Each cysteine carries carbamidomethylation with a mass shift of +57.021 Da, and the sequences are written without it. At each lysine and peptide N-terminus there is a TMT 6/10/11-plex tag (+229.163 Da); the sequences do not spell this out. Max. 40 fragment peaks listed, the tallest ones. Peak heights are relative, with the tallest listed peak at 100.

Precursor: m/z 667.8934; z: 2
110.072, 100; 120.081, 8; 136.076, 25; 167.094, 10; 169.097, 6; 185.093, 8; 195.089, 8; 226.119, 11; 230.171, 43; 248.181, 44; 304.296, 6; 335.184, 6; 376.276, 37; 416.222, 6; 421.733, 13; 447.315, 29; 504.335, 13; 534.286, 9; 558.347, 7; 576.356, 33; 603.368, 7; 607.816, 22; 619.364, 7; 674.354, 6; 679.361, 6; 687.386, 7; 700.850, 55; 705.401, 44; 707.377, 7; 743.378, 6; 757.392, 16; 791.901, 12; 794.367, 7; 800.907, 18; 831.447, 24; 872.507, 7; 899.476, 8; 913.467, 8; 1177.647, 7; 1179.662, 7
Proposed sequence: MELLDQK - good, 90%
Molecular formula: C53[13C]8H105N11[15N]2O17S | Monoisotopic mass: 1333.7681 Da | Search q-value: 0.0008 | Protein match: PRKCA-binding protein (Pick1, Q9EP80) | Protein's organism: Rattus norvegicus | Neutral mass: 1333.772 Da
Annotated peaks: 230.171 (whole tag), 376.276 (y1), 504.335 (y2), 619.364 (y3), 831.447 (b5)

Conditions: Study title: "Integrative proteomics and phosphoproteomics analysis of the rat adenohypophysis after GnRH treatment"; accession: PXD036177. Organism of origin: Rattus norvegicus. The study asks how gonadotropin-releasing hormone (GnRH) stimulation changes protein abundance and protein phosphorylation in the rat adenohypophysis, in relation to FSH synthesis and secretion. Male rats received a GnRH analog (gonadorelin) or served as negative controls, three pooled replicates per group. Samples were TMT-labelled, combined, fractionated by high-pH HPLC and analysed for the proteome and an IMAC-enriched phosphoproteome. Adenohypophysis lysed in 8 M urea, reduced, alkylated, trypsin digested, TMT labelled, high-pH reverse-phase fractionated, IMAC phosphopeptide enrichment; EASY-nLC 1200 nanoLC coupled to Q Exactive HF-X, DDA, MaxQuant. The peptides come from proteins digested with trypsin. How were the ions fragmented? By HCD.